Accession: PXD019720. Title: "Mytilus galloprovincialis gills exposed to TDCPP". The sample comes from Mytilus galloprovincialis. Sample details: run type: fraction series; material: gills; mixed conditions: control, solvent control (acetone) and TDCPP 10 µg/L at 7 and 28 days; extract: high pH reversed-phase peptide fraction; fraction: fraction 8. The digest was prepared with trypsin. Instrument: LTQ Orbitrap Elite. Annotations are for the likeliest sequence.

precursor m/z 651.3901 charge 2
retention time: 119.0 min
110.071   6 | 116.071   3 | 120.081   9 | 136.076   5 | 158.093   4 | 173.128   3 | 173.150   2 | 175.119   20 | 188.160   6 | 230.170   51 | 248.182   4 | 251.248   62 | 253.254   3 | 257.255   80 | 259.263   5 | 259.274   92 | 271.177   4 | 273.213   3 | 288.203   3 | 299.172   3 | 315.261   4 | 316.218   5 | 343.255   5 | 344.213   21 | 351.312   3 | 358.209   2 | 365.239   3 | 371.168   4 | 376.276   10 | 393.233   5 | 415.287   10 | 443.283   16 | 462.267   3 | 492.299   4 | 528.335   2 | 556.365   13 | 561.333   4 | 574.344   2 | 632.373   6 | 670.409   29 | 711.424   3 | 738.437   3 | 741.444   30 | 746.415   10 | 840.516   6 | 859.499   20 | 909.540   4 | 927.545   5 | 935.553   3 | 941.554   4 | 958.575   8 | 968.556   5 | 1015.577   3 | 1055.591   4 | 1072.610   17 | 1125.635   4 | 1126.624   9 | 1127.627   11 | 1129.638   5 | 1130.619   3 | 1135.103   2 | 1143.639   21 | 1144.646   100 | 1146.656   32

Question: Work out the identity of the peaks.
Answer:
175.119	y1 +R
288.203	y2 +I
462.267	y4 +SS
561.333	y5 +V
632.373	y6 +A
746.415	y7 +N
859.499	y8 +L
958.575	y9 +V
344.213	b1 +(tmt)-N
443.283	b2 +V
556.365	b3 +L
670.409	b4 +N
741.444	b5 +A
840.516	b6 +V
927.545	b7 +S
158.093	y1-NH3
271.177	y2-NH3
358.209	y3-NH3
909.540	b7-H2O
316.218	a1
415.287	a2
299.172	internal-LNA
230.170	whole tag

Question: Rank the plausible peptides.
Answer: (tmt)-NVLNAVSSIR
Assignment confidence: 99%

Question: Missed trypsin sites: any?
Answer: Missed cleavages: none.

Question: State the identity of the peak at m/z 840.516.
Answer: The ion observed at m/z 840.516 is b6. It represents the first 6 residues (NVLNAV), charge 1+.

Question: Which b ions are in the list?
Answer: b1, b2, b3, b4, b5, b6 and b7.